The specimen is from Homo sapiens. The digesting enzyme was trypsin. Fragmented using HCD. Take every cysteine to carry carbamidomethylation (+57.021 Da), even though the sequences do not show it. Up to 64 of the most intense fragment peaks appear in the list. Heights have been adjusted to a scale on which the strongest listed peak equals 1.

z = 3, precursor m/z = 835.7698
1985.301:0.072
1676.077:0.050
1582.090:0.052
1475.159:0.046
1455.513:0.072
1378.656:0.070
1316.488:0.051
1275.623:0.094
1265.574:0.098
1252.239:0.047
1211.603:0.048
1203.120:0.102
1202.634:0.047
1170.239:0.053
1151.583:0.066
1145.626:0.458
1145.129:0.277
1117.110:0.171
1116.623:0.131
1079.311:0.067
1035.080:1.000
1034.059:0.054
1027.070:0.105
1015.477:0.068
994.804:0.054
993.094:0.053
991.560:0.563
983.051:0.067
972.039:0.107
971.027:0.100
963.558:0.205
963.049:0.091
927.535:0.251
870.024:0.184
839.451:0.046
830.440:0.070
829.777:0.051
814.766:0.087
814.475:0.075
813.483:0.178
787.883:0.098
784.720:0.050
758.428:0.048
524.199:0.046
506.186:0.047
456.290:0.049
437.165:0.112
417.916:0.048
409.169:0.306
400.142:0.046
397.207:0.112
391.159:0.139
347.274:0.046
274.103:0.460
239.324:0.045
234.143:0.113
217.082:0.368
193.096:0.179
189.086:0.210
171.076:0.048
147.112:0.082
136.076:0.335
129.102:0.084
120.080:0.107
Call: TDGYSGADISIIVRDALMQPVRK
Certainty: 90%
Modifications: none | Chemical formula: C108H181N31O35S | Error: -7.2 ppm | Intensity explained: 65% | Backbone bonds with an ion: 11 of 22 | Source protein: Vacuolar protein sorting-associated protein 4B (VPS4B, O75351) | Organism: Homo sapiens | Precursor neutral mass: 2504.288 Da | Residues whose order the peaks leave open: S10-L17, M18-R22
Fragment annotation:
1035.08 → y19^2+
991.56 → y18^2+
274.10 → b3
1145.63 → y21^2+ 13C
217.08 → b2
136.08 → imm. Y
409.17 → a4
1145.13 → y21^2+
927.54 → y16^2+
189.09 → a2
963.56 → y17^2+ 13C
870.02 → y15^2+
813.48 → y14^2+
1116.62 → y20^2+
437.17 → b4
963.05 → y17^2+
129.10 → y1-H2O
147.11 → y1
983.05 → y18-NH3^2+
829.78 → precursor-H2O^3+
758.43 → y6
1202.63 → y22^2+
506.19 → b5-H2O
524.20 → b5